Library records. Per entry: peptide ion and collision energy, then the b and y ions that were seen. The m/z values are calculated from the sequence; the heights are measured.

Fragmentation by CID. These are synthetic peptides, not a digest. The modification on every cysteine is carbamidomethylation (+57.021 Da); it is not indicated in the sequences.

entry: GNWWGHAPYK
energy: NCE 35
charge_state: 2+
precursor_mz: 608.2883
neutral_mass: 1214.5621
data:
- moz: 1069.464
  relInt: 25
  assignment: "b9"
- moz: 1044.505
  relInt: 13
  assignment: "y8"
- moz: 906.401
  relInt: 5
  assignment: "b8"
- moz: 858.426
  relInt: 90
  assignment: "y7"
- moz: 809.348
  relInt: 70
  assignment: "b7"
- moz: 738.311
  relInt: 35
  assignment: "b6"
- moz: 672.346
  relInt: 100
  assignment: "y6"
- moz: 615.325
  relInt: 8
  assignment: "y5"
- moz: 601.252
  relInt: 4
  assignment: "b5"
- moz: 544.230
  relInt: 13
  assignment: "b4"
- moz: 535.236
  relInt: 6
  assignment: "b9^2"
- moz: 522.756
  relInt: 96
  assignment: "y8^2"
- moz: 478.266
  relInt: 51
  assignment: "y4"
- moz: 453.704
  relInt: 1
  assignment: "b8^2"
- moz: 429.716
  relInt: 5
  assignment: "y7^2"
- moz: 407.229
  relInt: 75
  assignment: "y3"
- moz: 405.178
  relInt: 1
  assignment: "b7^2"
- moz: 369.659
  relInt: 2
  assignment: "b6^2"
- moz: 358.151
  relInt: 23
  assignment: "b3"
- moz: 310.176
  relInt: 9
  assignment: "y2"
- moz: 308.166
  relInt: 1
  assignment: "y5^2"
- moz: 172.072
  relInt: 1
  assignment: "b2"

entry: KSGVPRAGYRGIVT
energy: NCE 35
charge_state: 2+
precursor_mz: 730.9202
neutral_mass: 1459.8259
data:
- moz: 1341.775
  relInt: 1
  assignment: "b13"
- moz: 1332.738
  relInt: 1
  assignment: "y13"
- moz: 1245.706
  relInt: 1
  assignment: "y12"
- moz: 1242.707
  relInt: 1
  assignment: "b12"
- moz: 1188.685
  relInt: 1
  assignment: "y11"
- moz: 1129.623
  relInt: 1
  assignment: "b11"
- moz: 1089.616
  relInt: 7
  assignment: "y10"
- moz: 1072.601
  relInt: 63
  assignment: "b10"
- moz: 992.564
  relInt: 1
  assignment: "y9"
- moz: 916.500
  relInt: 4
  assignment: "b9"
- moz: 836.462
  relInt: 28
  assignment: "y8"
- moz: 765.425
  relInt: 12
  assignment: "y7"
- moz: 753.437
  relInt: 3
  assignment: "b8"
- moz: 708.404
  relInt: 7
  assignment: "y6"
- moz: 696.415
  relInt: 7
  assignment: "b7"
- moz: 671.391
  relInt: 100
  assignment: "b13^2"
- moz: 666.873
  relInt: 18
  assignment: "y13^2"
- moz: 625.378
  relInt: 17
  assignment: "b6"
- moz: 623.357
  relInt: 25
  assignment: "y12^2"
- moz: 621.857
  relInt: 42
  assignment: "b12^2"
- moz: 594.846
  relInt: 7
  assignment: "y11^2"
- moz: 565.315
  relInt: 12
  assignment: "b11^2"
- moz: 545.341
  relInt: 24
  assignment: "y5"
- moz: 545.312
  relInt: 24
  assignment: "y10^2"
- moz: 536.804
  relInt: 41
  assignment: "b10^2"
- moz: 469.277
  relInt: 2
  assignment: "b5"
- moz: 458.754
  relInt: 1
  assignment: "b9^2"
- moz: 389.239
  relInt: 1
  assignment: "y4"
- moz: 383.216
  relInt: 1
  assignment: "y7^2"
- moz: 377.222
  relInt: 1
  assignment: "b8^2"
- moz: 372.224
  relInt: 9
  assignment: "b4"
- moz: 332.218
  relInt: 1
  assignment: "y3"
- moz: 273.156
  relInt: 1
  assignment: "b3"
- moz: 219.134
  relInt: 1
  assignment: "y2"
- moz: 216.134
  relInt: 1
  assignment: "b2"

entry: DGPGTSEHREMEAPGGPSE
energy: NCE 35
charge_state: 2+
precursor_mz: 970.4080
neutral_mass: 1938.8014
data:
- moz: 1705.724
  relInt: 1
  assignment: "b17"
- moz: 1670.708
  relInt: 1
  assignment: "y16"
- moz: 1613.686
  relInt: 1
  assignment: "y15"
- moz: 1608.671
  relInt: 3
  assignment: "b16"
- moz: 1551.649
  relInt: 2
  assignment: "b15"
- moz: 1512.638
  relInt: 3
  assignment: "y14"
- moz: 1494.628
  relInt: 2
  assignment: "b14"
- moz: 1425.606
  relInt: 2
  assignment: "y13"
- moz: 1397.575
  relInt: 62
  assignment: "b13"
- moz: 1326.538
  relInt: 19
  assignment: "b12"
- moz: 1296.564
  relInt: 8
  assignment: "y12"
- moz: 1197.495
  relInt: 6
  assignment: "b11"
- moz: 1159.505
  relInt: 7
  assignment: "y11"
- moz: 1066.455
  relInt: 3
  assignment: "b10"
- moz: 1003.404
  relInt: 1
  assignment: "y10"
- moz: 937.412
  relInt: 3
  assignment: "b9"
- moz: 912.894
  relInt: 100
  assignment: "y18^2"
- moz: 896.881
  relInt: 8
  assignment: "b18^2"
- moz: 884.384
  relInt: 8
  assignment: "y17^2"
- moz: 874.361
  relInt: 2
  assignment: "y9"
- moz: 853.365
  relInt: 2
  assignment: "b17^2"
- moz: 835.857
  relInt: 1
  assignment: "y16^2"
- moz: 807.347
  relInt: 1
  assignment: "y15^2"
- moz: 804.839
  relInt: 8
  assignment: "b16^2"
- moz: 781.311
  relInt: 3
  assignment: "b8"
- moz: 776.328
  relInt: 3
  assignment: "b15^2"
- moz: 756.823
  relInt: 1
  assignment: "y14^2"
- moz: 747.818
  relInt: 4
  assignment: "b14^2"
- moz: 743.321
  relInt: 2
  assignment: "y8"
- moz: 713.307
  relInt: 1
  assignment: "y13^2"
- moz: 699.291
  relInt: 3
  assignment: "b13^2"
- moz: 663.773
  relInt: 1
  assignment: "b12^2"
- moz: 644.252
  relInt: 1
  assignment: "b7"
- moz: 614.278
  relInt: 16
  assignment: "y7"
- moz: 599.251
  relInt: 1
  assignment: "b11^2"
- moz: 580.256
  relInt: 1
  assignment: "y11^2"
- moz: 543.241
  relInt: 60
  assignment: "y6"
- moz: 533.731
  relInt: 1
  assignment: "b10^2"
- moz: 515.210
  relInt: 1
  assignment: "b6"
- moz: 469.210
  relInt: 1
  assignment: "b9^2"
- moz: 446.188
  relInt: 1
  assignment: "y5"
- moz: 428.178
  relInt: 1
  assignment: "b5"
- moz: 389.167
  relInt: 3
  assignment: "y4"
- moz: 332.145
  relInt: 5
  assignment: "y3"
- moz: 327.130
  relInt: 1
  assignment: "b4"
- moz: 270.108
  relInt: 1
  assignment: "b3"

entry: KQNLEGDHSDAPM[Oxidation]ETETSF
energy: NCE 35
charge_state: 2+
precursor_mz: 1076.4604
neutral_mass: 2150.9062
data:
- moz: 1899.802
  relInt: 1
  assignment: "b17"
- moz: 1895.760
  relInt: 3
  assignment: "y17"
- moz: 1798.755
  relInt: 1
  assignment: "b16"
- moz: 1781.717
  relInt: 2
  assignment: "y16"
- moz: 1669.712
  relInt: 5
  assignment: "b15"
- moz: 1668.633
  relInt: 3
  assignment: "y15"
- moz: 1568.665
  relInt: 10
  assignment: "b14"
- moz: 1539.590
  relInt: 12
  assignment: "y14"
- moz: 1482.569
  relInt: 3
  assignment: "y13"
- moz: 1439.622
  relInt: 7
  assignment: "b13"
- moz: 1367.542
  relInt: 19
  assignment: "y12"
- moz: 1292.587
  relInt: 3
  assignment: "b12"
- moz: 1230.483
  relInt: 6
  assignment: "y11"
- moz: 1195.534
  relInt: 100
  assignment: "b11"
- moz: 1143.451
  relInt: 2
  assignment: "y10"
- moz: 1124.497
  relInt: 65
  assignment: "b10"
- moz: 1028.424
  relInt: 40
  assignment: "y9"
- moz: 1012.413
  relInt: 7
  assignment: "y18^2"
- moz: 1009.470
  relInt: 13
  assignment: "b9"
- moz: 993.921
  relInt: 63
  assignment: "b18^2"
- moz: 957.387
  relInt: 70
  assignment: "y8"
- moz: 950.405
  relInt: 51
  assignment: "b17^2"
- moz: 948.384
  relInt: 2
  assignment: "y17^2"
- moz: 922.438
  relInt: 28
  assignment: "b8"
- moz: 899.881
  relInt: 53
  assignment: "b16^2"
- moz: 891.362
  relInt: 21
  assignment: "y16^2"
- moz: 860.334
  relInt: 5
  assignment: "y7"
- moz: 835.360
  relInt: 16
  assignment: "b15^2"
- moz: 834.820
  relInt: 1
  assignment: "y15^2"
- moz: 785.379
  relInt: 35
  assignment: "b7"
- moz: 784.836
  relInt: 7
  assignment: "b14^2"
- moz: 770.299
  relInt: 1
  assignment: "y14^2"
- moz: 720.315
  relInt: 3
  assignment: "b13^2"
- moz: 713.299
  relInt: 3
  assignment: "y6"
- moz: 684.275
  relInt: 1
  assignment: "y12^2"
- moz: 670.352
  relInt: 3
  assignment: "b6"
- moz: 646.797
  relInt: 1
  assignment: "b12^2"
- moz: 613.330
  relInt: 10
  assignment: "b5"
- moz: 598.271
  relInt: 1
  assignment: "b11^2"
- moz: 584.256
  relInt: 4
  assignment: "y5"
- moz: 505.239
  relInt: 1
  assignment: "b9^2"
- moz: 484.288
  relInt: 2
  assignment: "b4"
- moz: 483.209
  relInt: 1
  assignment: "y4"
- moz: 371.204
  relInt: 1
  assignment: "b3"
- moz: 354.166
  relInt: 1
  assignment: "y3"

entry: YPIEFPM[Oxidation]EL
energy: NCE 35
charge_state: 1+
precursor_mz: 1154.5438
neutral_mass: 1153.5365
data:
- moz: 1023.449
  relInt: 32
  assignment: "b8"
- moz: 991.480
  relInt: 7
  assignment: "y8"
- moz: 894.428
  relInt: 8
  assignment: "y7"
- moz: 894.407
  relInt: 8
  assignment: "b7"
- moz: 781.344
  relInt: 5
  assignment: "y6"
- moz: 747.371
  relInt: 5
  assignment: "b6"
- moz: 652.301
  relInt: 42
  assignment: "y5"
- moz: 650.318
  relInt: 69
  assignment: "b5"
- moz: 505.233
  relInt: 100
  assignment: "y4"
- moz: 503.250
  relInt: 9
  assignment: "b4"
- moz: 408.180
  relInt: 4
  assignment: "y3"
- moz: 374.207
  relInt: 13
  assignment: "b3"

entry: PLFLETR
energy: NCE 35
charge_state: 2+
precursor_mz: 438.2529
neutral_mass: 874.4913
data:
- moz: 778.446
  relInt: 10
  assignment: "y6"
- moz: 701.387
  relInt: 1
  assignment: "b6"
- moz: 665.362
  relInt: 100
  assignment: "y5"
- moz: 600.339
  relInt: 10
  assignment: "b5"
- moz: 518.293
  relInt: 19
  assignment: "y4"
- moz: 471.297
  relInt: 4
  assignment: "b4"
- moz: 405.209
  relInt: 10
  assignment: "y3"
- moz: 389.727
  relInt: 1
  assignment: "y6^2"
- moz: 358.213
  relInt: 12
  assignment: "b3"
- moz: 333.184
  relInt: 1
  assignment: "y5^2"
- moz: 276.167
  relInt: 17
  assignment: "y2"
- moz: 211.144
  relInt: 25
  assignment: "b2"
- moz: 175.119
  relInt: 1
  assignment: "y1"

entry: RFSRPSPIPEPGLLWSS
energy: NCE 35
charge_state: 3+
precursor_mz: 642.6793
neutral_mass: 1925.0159
data:
- moz: 1098.583
  relInt: 1
  assignment: "y10"
- moz: 1038.584
  relInt: 1
  assignment: "b9"
- moz: 985.499
  relInt: 4
  assignment: "y9"
- moz: 941.532
  relInt: 1
  assignment: "b8"
- moz: 910.994
  relInt: 5
  assignment: "b16^2"
- moz: 888.446
  relInt: 1
  assignment: "y8"
- moz: 885.465
  relInt: 1
  assignment: "y16^2"
- moz: 867.478
  relInt: 98
  assignment: "b15^2"
- moz: 811.930
  relInt: 1
  assignment: "y15^2"
- moz: 774.438
  relInt: 100
  assignment: "b14^2"
- moz: 768.414
  relInt: 1
  assignment: "y14^2"
- moz: 759.404
  relInt: 9
  assignment: "y7"
- moz: 717.896
  relInt: 31
  assignment: "b13^2"
- moz: 661.354
  relInt: 1
  assignment: "b12^2"
- moz: 584.317
  relInt: 28
  assignment: "b10^2"
- moz: 547.310
  relInt: 1
  assignment: "b4"
- moz: 492.245
  relInt: 4
  assignment: "y4"
- moz: 471.269
  relInt: 15
  assignment: "b8^2"
- moz: 391.209
  relInt: 1
  assignment: "b3"
- moz: 379.161
  relInt: 7
  assignment: "y3"
- moz: 304.177
  relInt: 1
  assignment: "b2"
- moz: 274.159
  relInt: 2
  assignment: "b4^2"
- moz: 196.108
  relInt: 1
  assignment: "b3^2"
- moz: 193.082
  relInt: 3
  assignment: "y2"

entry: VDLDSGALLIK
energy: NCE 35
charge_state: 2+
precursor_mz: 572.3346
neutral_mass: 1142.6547
data:
- moz: 1044.594
  relInt: 17
  assignment: "y10"
- moz: 997.556
  relInt: 27
  assignment: "b10"
- moz: 929.567
  relInt: 100
  assignment: "y9"
- moz: 884.472
  relInt: 18
  assignment: "b9"
- moz: 816.483
  relInt: 84
  assignment: "y8"
- moz: 771.388
  relInt: 9
  assignment: "b8"
- moz: 701.456
  relInt: 72
  assignment: "y7"
- moz: 658.304
  relInt: 6
  assignment: "b7"
- moz: 614.424
  relInt: 38
  assignment: "y6"
- moz: 587.267
  relInt: 2
  assignment: "b6"
- moz: 557.402
  relInt: 8
  assignment: "y5"
- moz: 530.246
  relInt: 11
  assignment: "b5"
- moz: 522.800
  relInt: 3
  assignment: "y10^2"
- moz: 486.365
  relInt: 12
  assignment: "y4"
- moz: 465.287
  relInt: 23
  assignment: "y9^2"
- moz: 443.214
  relInt: 25
  assignment: "b4"
- moz: 408.745
  relInt: 1
  assignment: "y8^2"
- moz: 373.281
  relInt: 15
  assignment: "y3"
- moz: 351.231
  relInt: 1
  assignment: "y7^2"
- moz: 328.187
  relInt: 14
  assignment: "b3"
- moz: 279.205
  relInt: 1
  assignment: "y5^2"
- moz: 260.197
  relInt: 13
  assignment: "y2"
- moz: 215.103
  relInt: 28
  assignment: "b2"

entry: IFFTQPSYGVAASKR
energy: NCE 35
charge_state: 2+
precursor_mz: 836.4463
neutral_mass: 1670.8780
data:
- moz: 1558.801
  relInt: 1
  assignment: "y14"
- moz: 1497.774
  relInt: 1
  assignment: "b14"
- moz: 1411.733
  relInt: 2
  assignment: "y13"
- moz: 1369.679
  relInt: 1
  assignment: "b13"
- moz: 1282.647
  relInt: 1
  assignment: "b12"
- moz: 1264.664
  relInt: 5
  assignment: "y12"
- moz: 1211.609
  relInt: 1
  assignment: "b11"
- moz: 1163.617
  relInt: 8
  assignment: "y11"
- moz: 1140.572
  relInt: 1
  assignment: "b10"
- moz: 1041.504
  relInt: 1
  assignment: "b9"
- moz: 1035.558
  relInt: 100
  assignment: "y10"
- moz: 984.483
  relInt: 1
  assignment: "b8"
- moz: 938.505
  relInt: 4
  assignment: "y9"
- moz: 851.473
  relInt: 3
  assignment: "y8"
- moz: 821.419
  relInt: 1
  assignment: "b7"
- moz: 779.904
  relInt: 5
  assignment: "y14^2"
- moz: 749.390
  relInt: 1
  assignment: "b14^2"
- moz: 734.387
  relInt: 2
  assignment: "b6"
- moz: 706.370
  relInt: 18
  assignment: "y13^2"
- moz: 688.410
  relInt: 7
  assignment: "y7"
- moz: 637.334
  relInt: 7
  assignment: "b5"
- moz: 632.836
  relInt: 5
  assignment: "y12^2"
- moz: 631.389
  relInt: 1
  assignment: "y6"
- moz: 582.312
  relInt: 1
  assignment: "y11^2"
- moz: 532.320
  relInt: 4
  assignment: "y5"
- moz: 518.283
  relInt: 4
  assignment: "y10^2"
- moz: 509.276
  relInt: 3
  assignment: "b4"
- moz: 461.283
  relInt: 2
  assignment: "y4"
- moz: 426.240
  relInt: 1
  assignment: "y8^2"
- moz: 408.228
  relInt: 3
  assignment: "b3"
- moz: 390.246
  relInt: 2
  assignment: "y3"
- moz: 303.214
  relInt: 1
  assignment: "y2"
- moz: 261.160
  relInt: 3
  assignment: "b2"

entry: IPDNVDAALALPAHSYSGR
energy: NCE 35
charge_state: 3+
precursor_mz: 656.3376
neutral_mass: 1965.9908
data:
- moz: 1428.723
  relInt: 1
  assignment: "y14"
- moz: 1398.738
  relInt: 1
  assignment: "b14"
- moz: 1313.696
  relInt: 1
  assignment: "y13"
- moz: 1261.679
  relInt: 1
  assignment: "b13"
- moz: 1242.659
  relInt: 1
  assignment: "y12"
- moz: 1190.642
  relInt: 1
  assignment: "b12"
- moz: 1171.622
  relInt: 1
  assignment: "y11"
- moz: 1093.589
  relInt: 10
  assignment: "b11"
- moz: 1058.538
  relInt: 6
  assignment: "y10"
- moz: 987.501
  relInt: 9
  assignment: "y9"
- moz: 980.505
  relInt: 32
  assignment: "b10"
- moz: 927.461
  relInt: 38
  assignment: "y18^2"
- moz: 909.468
  relInt: 12
  assignment: "b9"
- moz: 878.934
  relInt: 47
  assignment: "y17^2"
- moz: 874.417
  relInt: 100
  assignment: "y8"
- moz: 868.436
  relInt: 4
  assignment: "b17^2"
- moz: 824.920
  relInt: 1
  assignment: "b16^2"
- moz: 821.421
  relInt: 20
  assignment: "y16^2"
- moz: 796.384
  relInt: 16
  assignment: "b8"
- moz: 777.364
  relInt: 7
  assignment: "y7"
- moz: 764.399
  relInt: 13
  assignment: "y15^2"
- moz: 743.388
  relInt: 2
  assignment: "b15^2"
- moz: 725.346
  relInt: 2
  assignment: "b7"
- moz: 714.865
  relInt: 43
  assignment: "y14^2"
- moz: 706.327
  relInt: 16
  assignment: "y6"
- moz: 699.872
  relInt: 7
  assignment: "b14^2"
- moz: 621.833
  relInt: 12
  assignment: "y12^2"
- moz: 586.315
  relInt: 11
  assignment: "y11^2"
- moz: 569.268
  relInt: 19
  assignment: "y5"
- moz: 539.282
  relInt: 6
  assignment: "b5"
- moz: 529.773
  relInt: 6
  assignment: "y10^2"
- moz: 494.254
  relInt: 11
  assignment: "y9^2"
- moz: 482.236
  relInt: 7
  assignment: "y4"
- moz: 440.214
  relInt: 3
  assignment: "b4"
- moz: 437.712
  relInt: 66
  assignment: "y8^2"
- moz: 389.186
  relInt: 1
  assignment: "y7^2"
- moz: 353.667
  relInt: 12
  assignment: "y6^2"
- moz: 326.171
  relInt: 1
  assignment: "b3"
- moz: 319.172
  relInt: 1
  assignment: "y3"
- moz: 232.140
  relInt: 1
  assignment: "y2"
- moz: 211.144
  relInt: 1
  assignment: "b2"

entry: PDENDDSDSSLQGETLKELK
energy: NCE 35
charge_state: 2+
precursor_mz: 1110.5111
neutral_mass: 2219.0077
data:
- moz: 1960.825
  relInt: 5
  assignment: "b18"
- moz: 1878.893
  relInt: 2
  assignment: "y17"
- moz: 1831.783
  relInt: 11
  assignment: "b17"
- moz: 1764.850
  relInt: 5
  assignment: "y16"
- moz: 1703.688
  relInt: 8
  assignment: "b16"
- moz: 1649.823
  relInt: 31
  assignment: "y15"
- moz: 1590.604
  relInt: 5
  assignment: "b15"
- moz: 1534.796
  relInt: 69
  assignment: "y14"
- moz: 1489.556
  relInt: 9
  assignment: "b14"
- moz: 1447.764
  relInt: 16
  assignment: "y13"
- moz: 1360.514
  relInt: 2
  assignment: "b13"
- moz: 1332.737
  relInt: 100
  assignment: "y12"
- moz: 1303.492
  relInt: 18
  assignment: "b12"
- moz: 1245.705
  relInt: 23
  assignment: "y11"
- moz: 1175.433
  relInt: 7
  assignment: "b11"
- moz: 1158.673
  relInt: 21
  assignment: "y10"
- moz: 1062.349
  relInt: 22
  assignment: "b10"
- moz: 1045.589
  relInt: 27
  assignment: "y9"
- moz: 1037.458
  relInt: 29
  assignment: "b19^2"
- moz: 1004.471
  relInt: 89
  assignment: "y18^2"
- moz: 980.916
  relInt: 27
  assignment: "b18^2"
- moz: 975.317
  relInt: 7
  assignment: "b9"
- moz: 939.950
  relInt: 26
  assignment: "y17^2"
- moz: 917.530
  relInt: 60
  assignment: "y8"
- moz: 888.285
  relInt: 58
  assignment: "b8"
- moz: 882.929
  relInt: 6
  assignment: "y16^2"
- moz: 860.509
  relInt: 9
  assignment: "y7"
- moz: 825.415
  relInt: 12
  assignment: "y15^2"
- moz: 773.258
  relInt: 5
  assignment: "b7"
- moz: 767.902
  relInt: 8
  assignment: "y14^2"
- moz: 731.466
  relInt: 27
  assignment: "y6"
- moz: 724.386
  relInt: 1
  assignment: "y13^2"
- moz: 686.226
  relInt: 40
  assignment: "b6"
- moz: 666.872
  relInt: 2
  assignment: "y12^2"
- moz: 630.419
  relInt: 9
  assignment: "y5"
- moz: 623.356
  relInt: 4
  assignment: "y11^2"
- moz: 571.199
  relInt: 28
  assignment: "b5"
- moz: 517.334
  relInt: 11
  assignment: "y4"
- moz: 456.173
  relInt: 10
  assignment: "b4"
- moz: 389.239
  relInt: 8
  assignment: "y3"
- moz: 342.130
  relInt: 3
  assignment: "b3"

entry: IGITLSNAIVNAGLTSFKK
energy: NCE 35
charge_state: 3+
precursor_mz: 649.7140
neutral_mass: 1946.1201
data:
- moz: 1672.927
  relInt: 1
  assignment: "b17"
- moz: 1362.774
  relInt: 1
  assignment: "y13"
- moz: 1337.779
  relInt: 1
  assignment: "b14"
- moz: 1248.731
  relInt: 1
  assignment: "y12"
- moz: 1224.695
  relInt: 1
  assignment: "b13"
- moz: 1177.694
  relInt: 1
  assignment: "y11"
- moz: 1096.636
  relInt: 1
  assignment: "b11"
- moz: 1064.610
  relInt: 1
  assignment: "y10"
- moz: 982.593
  relInt: 1
  assignment: "b10"
- moz: 965.541
  relInt: 1
  assignment: "y9"
- moz: 917.525
  relInt: 48
  assignment: "y18^2"
- moz: 901.015
  relInt: 1
  assignment: "b18^2"
- moz: 889.015
  relInt: 21
  assignment: "y17^2"
- moz: 883.525
  relInt: 1
  assignment: "b9"
- moz: 851.499
  relInt: 41
  assignment: "y8"
- moz: 832.473
  relInt: 100
  assignment: "y16^2"
- moz: 781.949
  relInt: 43
  assignment: "y15^2"
- moz: 780.461
  relInt: 2
  assignment: "y7"
- moz: 770.441
  relInt: 1
  assignment: "b8"
- moz: 725.407
  relInt: 50
  assignment: "y14^2"
- moz: 723.440
  relInt: 1
  assignment: "y6"
- moz: 699.404
  relInt: 1
  assignment: "b7"
- moz: 681.891
  relInt: 10
  assignment: "y13^2"
- moz: 624.869
  relInt: 2
  assignment: "y12^2"
- moz: 610.356
  relInt: 1
  assignment: "y5"
- moz: 589.351
  relInt: 2
  assignment: "y11^2"
- moz: 585.361
  relInt: 1
  assignment: "b6"
- moz: 532.809
  relInt: 2
  assignment: "y10^2"
- moz: 509.308
  relInt: 1
  assignment: "y4"
- moz: 498.329
  relInt: 4
  assignment: "b5"
- moz: 483.274
  relInt: 1
  assignment: "y9^2"
- moz: 426.253
  relInt: 1
  assignment: "y8^2"
- moz: 422.276
  relInt: 1
  assignment: "y3"
- moz: 385.245
  relInt: 3
  assignment: "b4"
- moz: 362.224
  relInt: 1
  assignment: "y6^2"
- moz: 284.197
  relInt: 3
  assignment: "b3"
- moz: 275.208
  relInt: 1
  assignment: "y2"
- moz: 255.158
  relInt: 1
  assignment: "y4^2"
- moz: 211.642
  relInt: 1
  assignment: "y3^2"

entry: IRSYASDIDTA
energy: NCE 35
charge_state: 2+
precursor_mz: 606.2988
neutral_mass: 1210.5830
data:
- moz: 1122.543
  relInt: 1
  assignment: "b10"
- moz: 1098.506
  relInt: 1
  assignment: "y10"
- moz: 1021.495
  relInt: 20
  assignment: "b9"
- moz: 942.405
  relInt: 2
  assignment: "y9"
- moz: 906.468
  relInt: 27
  assignment: "b8"
- moz: 855.373
  relInt: 1
  assignment: "y8"
- moz: 793.384
  relInt: 10
  assignment: "b7"
- moz: 692.310
  relInt: 2
  assignment: "y7"
- moz: 678.357
  relInt: 5
  assignment: "b6"
- moz: 621.273
  relInt: 2
  assignment: "y6"
- moz: 591.325
  relInt: 5
  assignment: "b5"
- moz: 561.775
  relInt: 100
  assignment: "b10^2"
- moz: 549.757
  relInt: 1
  assignment: "y10^2"
- moz: 534.241
  relInt: 2
  assignment: "y5"
- moz: 520.288
  relInt: 2
  assignment: "b4"
- moz: 511.251
  relInt: 9
  assignment: "b9^2"
- moz: 453.738
  relInt: 2
  assignment: "b8^2"
- moz: 419.214
  relInt: 1
  assignment: "y4"
- moz: 397.196
  relInt: 1
  assignment: "b7^2"
- moz: 357.224
  relInt: 1
  assignment: "b3"
- moz: 306.130
  relInt: 3
  assignment: "y3"
- moz: 296.166
  relInt: 1
  assignment: "b5^2"
- moz: 270.192
  relInt: 1
  assignment: "b2"
- moz: 191.103
  relInt: 4
  assignment: "y2"